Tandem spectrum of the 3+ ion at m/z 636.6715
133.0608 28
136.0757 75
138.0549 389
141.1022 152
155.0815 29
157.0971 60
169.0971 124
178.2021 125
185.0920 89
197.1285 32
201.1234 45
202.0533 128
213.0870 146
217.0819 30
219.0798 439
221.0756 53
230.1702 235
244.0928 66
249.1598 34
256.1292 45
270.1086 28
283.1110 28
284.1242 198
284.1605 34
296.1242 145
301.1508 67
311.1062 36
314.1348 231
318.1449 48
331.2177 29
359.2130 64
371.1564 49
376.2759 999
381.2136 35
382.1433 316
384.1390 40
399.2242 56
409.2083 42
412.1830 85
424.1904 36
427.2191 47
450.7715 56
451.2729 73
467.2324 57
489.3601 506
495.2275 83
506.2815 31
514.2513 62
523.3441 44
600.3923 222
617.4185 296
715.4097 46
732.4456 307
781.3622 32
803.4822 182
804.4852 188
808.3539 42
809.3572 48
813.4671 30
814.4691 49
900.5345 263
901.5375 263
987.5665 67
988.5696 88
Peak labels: 376.2759 (y1), 489.3601 (y2), 219.0798 (b2), 382.1433 (b3), 732.4456 (y4), 617.4185 (y3), 900.5345 (y6), 901.5375 (y6+i), 230.1702 (cleaved tag), 314.1348 (int PDT), 600.3923 (y3-NH3), 284.1242 (int PAD), 804.4852 (y5+i), 803.4822 (y5), 141.1022 (int PA-CO), 213.0870 (int PD), 296.1242 (int PDT-H2O), 169.0971 (int PA), 185.0920 (int SP), 412.1830 (int PADQ), 495.2275 (b4), 136.0757 (Y immonium), 987.5665 (y7), 244.0928 (int DQ), 514.2513 (int PDTLS), 157.0971 (int SP-CO), 467.2324 (a4), 399.2242 (int TLSP), 450.7715 (y6²⁺), 371.1564 (int SPAD), 318.1449 (b3-CH4SO), 427.2191 (int LPDT), 256.1292 (int SPA), 201.1234 (int LS), 808.3539 (b7), 311.1062 (int M(ox)Y), 424.1904 (int M(ox)YL), 217.0819 (int DT), 155.0815 (b2-CH4SO), 283.1110 (int M(ox)Y-CO)
Ranked matches:
1. AM(ox)YLPDTLSPADQLK(tmt) (confidence 99%)
Modifications: oxidation on M2 and a TMT 6/10/11-plex tag on K15
Explained intensity: 80%
Bond coverage: 11 of 14
From protein: Mitochondrial proton/calcium exchanger protein (Letm1, Q9Z2I0)
Location: 419-433
Species: Mus musculus
Order not shown by the fragments: A1-M2, P5-T7

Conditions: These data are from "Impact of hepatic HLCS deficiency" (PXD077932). Organism(s): Mus musculus. The protease here was trypsin. The mass spectrometer used was Orbitrap Fusion Lumos, with HCD as the fragmentation method.